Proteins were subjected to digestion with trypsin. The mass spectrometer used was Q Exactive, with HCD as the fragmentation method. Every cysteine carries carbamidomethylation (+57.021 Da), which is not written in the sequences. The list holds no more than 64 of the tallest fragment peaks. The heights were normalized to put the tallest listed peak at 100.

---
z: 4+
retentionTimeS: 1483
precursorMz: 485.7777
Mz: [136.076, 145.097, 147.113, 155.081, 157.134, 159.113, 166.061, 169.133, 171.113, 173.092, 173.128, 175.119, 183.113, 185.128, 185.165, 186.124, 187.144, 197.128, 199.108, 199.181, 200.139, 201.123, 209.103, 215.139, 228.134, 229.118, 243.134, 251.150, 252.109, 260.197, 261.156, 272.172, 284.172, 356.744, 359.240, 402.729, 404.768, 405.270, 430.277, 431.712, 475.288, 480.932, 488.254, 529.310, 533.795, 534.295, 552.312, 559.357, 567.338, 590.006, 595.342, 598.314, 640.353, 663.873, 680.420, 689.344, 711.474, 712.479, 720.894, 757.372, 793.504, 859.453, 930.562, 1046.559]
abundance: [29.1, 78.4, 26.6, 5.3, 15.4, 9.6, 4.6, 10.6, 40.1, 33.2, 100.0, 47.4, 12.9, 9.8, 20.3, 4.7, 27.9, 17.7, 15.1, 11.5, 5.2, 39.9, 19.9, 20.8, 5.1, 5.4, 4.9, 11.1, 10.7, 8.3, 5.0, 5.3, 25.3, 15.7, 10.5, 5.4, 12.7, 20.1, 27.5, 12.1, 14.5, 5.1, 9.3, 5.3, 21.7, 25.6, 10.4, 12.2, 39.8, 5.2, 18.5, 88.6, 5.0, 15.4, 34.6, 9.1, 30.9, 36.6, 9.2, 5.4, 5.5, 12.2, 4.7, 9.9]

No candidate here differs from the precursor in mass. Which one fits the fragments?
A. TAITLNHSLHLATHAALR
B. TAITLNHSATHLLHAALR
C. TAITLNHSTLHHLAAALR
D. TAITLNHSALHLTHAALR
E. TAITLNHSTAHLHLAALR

B, TAITLNHSATHLLHAALR. Ion matches (b and y): 12 for A, 15 for B, 10 for C, 13 for D and 13 for E.

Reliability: 0.99
Peaks accounted for:
175.12  y1
359.24  y3
430.28  y4
567.34  y5
284.17  y5²⁺
680.42  y6
793.50  y7
930.56  y8
595.34  y11²⁺
663.87  y12²⁺
720.89  y13²⁺
480.93  y13³⁺
552.31  y15³⁺
590.01  y16³⁺
173.09  b2
155.08  b2-H2O
145.10  a2